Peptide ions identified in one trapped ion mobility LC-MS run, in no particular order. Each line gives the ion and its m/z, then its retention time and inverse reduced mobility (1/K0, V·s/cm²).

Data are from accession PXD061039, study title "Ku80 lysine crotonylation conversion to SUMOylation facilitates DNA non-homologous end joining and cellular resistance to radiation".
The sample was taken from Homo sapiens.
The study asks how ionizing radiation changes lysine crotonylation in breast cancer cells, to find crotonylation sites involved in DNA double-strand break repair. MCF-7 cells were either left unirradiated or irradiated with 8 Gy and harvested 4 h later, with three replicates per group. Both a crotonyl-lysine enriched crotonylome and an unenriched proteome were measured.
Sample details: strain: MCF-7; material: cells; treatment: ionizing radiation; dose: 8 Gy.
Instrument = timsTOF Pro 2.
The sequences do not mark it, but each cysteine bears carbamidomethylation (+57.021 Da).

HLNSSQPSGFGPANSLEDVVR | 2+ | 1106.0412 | 41.4 min | 1.256
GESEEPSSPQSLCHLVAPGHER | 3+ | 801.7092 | 24.2 min | 0.954
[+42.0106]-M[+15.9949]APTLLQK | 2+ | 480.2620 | 16.1 min | 0.824
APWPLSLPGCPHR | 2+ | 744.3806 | 45.2 min | 1.021
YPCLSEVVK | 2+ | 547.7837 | 31.4 min | 0.895
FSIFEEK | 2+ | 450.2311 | 33.3 min | 0.813
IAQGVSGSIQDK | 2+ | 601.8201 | 8.8 min | 0.914
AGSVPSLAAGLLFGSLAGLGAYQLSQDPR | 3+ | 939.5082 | 88.5 min | 1.202
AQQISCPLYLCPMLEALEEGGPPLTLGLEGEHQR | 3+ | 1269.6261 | 85.4 min | 1.188
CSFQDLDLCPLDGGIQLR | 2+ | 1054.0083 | 73.4 min | 1.207
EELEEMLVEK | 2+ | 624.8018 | 40.1 min | 0.936
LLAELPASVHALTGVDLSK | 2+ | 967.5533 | 63.8 min | 1.299
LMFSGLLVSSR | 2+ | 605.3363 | 59.3 min | 0.949
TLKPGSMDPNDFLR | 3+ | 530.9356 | 39.7 min | 0.818
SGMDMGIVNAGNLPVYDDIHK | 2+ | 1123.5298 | 58.0 min | 1.291
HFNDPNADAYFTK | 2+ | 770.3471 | 21.3 min | 1.038